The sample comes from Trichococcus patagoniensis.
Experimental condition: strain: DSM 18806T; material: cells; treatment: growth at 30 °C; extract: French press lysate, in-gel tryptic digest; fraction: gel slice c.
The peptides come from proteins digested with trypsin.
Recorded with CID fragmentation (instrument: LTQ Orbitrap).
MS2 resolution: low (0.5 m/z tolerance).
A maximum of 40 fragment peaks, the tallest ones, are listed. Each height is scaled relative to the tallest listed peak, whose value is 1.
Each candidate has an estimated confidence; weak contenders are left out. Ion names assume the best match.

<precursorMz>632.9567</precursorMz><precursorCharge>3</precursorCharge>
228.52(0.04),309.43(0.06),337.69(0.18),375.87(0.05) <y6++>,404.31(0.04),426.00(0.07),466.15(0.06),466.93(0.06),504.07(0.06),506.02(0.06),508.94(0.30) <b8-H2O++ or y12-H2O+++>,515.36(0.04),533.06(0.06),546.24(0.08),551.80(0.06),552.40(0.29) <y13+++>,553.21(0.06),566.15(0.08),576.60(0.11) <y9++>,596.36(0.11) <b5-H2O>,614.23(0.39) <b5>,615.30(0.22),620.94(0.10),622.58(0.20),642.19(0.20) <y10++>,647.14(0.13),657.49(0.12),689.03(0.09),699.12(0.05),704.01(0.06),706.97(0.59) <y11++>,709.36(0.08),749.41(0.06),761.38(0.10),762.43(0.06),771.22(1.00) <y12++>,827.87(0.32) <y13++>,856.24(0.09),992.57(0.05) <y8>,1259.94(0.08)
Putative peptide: EIIEEMC[Carbamidomethyl]EIMNSKDR (0.99)
PTMs: carbamidomethylation on C7
Formula: C76H129N21O29S3
Precursor error: +2.9 ppm
Taxon: Trichococcus patagoniensis
Precursor neutral mass: 1895.848 Da
Residues whose order the peaks leave open: E1-I2, E8-I9, M10-R15